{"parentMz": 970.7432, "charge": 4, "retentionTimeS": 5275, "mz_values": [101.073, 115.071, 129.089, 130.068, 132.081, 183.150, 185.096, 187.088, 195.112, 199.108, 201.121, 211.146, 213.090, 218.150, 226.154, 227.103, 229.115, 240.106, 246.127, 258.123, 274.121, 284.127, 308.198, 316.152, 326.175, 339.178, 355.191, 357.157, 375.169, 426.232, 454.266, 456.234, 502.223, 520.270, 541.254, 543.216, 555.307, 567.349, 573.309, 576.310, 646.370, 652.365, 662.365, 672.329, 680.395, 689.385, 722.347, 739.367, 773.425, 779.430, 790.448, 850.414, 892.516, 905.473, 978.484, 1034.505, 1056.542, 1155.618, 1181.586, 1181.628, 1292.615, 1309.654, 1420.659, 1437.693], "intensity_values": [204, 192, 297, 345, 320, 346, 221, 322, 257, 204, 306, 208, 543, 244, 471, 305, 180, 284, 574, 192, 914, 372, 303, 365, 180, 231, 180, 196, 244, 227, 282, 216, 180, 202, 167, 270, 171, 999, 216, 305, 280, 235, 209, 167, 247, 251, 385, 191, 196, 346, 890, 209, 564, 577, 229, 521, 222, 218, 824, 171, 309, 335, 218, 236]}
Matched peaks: y2 +AK at 218.15 | y5 +SRD at 576.31 | y6 +I at 689.39 | y7 +T at 790.45 | y8 +D at 905.47 | y9 +E at 1034.51 | y10 +F at 1181.59 | y11 +Q at 1309.65 | y12 +Q at 1437.69 | b2 +SW at 274.12 | b3 +T at 375.17 | b9 at 1056.54 | b10 +V at 1155.62 | y2-NH3 at 201.12 | y3-NH3 at 316.15 | y7-NH3 at 773.43 | y11-NH3 at 1292.62 | y12-NH3 at 1420.66 | b3-H2O at 357.16 | b4-H2O at 456.23 | b9-NH3++ at 520.27 | a2 at 246.13 | internal-PEG at 284.13 | internal-LPP at 308.20 | internal-DIP at 326.18 | internal-DIPK at 454.27 | internal-PKEVL at 567.35
Rank 1: SWTVDIPKEVLPDLPPLPEGMQQQFEDTISRDAK
Confidence: fairly confident
Chemical formula: C173H271N43O56S; Calculated monoisotopic mass: 3878.9401 Da; Error: +0.9 ppm; Matched intensity: 52%; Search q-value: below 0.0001; Taxon: Corynebacterium glutamicum; Order taken from the database: S1-W2, V4-E9, L11-Q22, S30-D32, A33-K34

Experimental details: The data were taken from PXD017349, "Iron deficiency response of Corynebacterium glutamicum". The sample originates from Corynebacterium glutamicum ATCC 13032. Sample details: strain: ATCC 13032; genotype: wild type; material: cells; medium: glucose minimal medium; time: late exponential phase; treatment: regular iron; dose: 36 µM iron. Digestion of the proteins employed trypsin. Instrument used: TripleTOF 6600.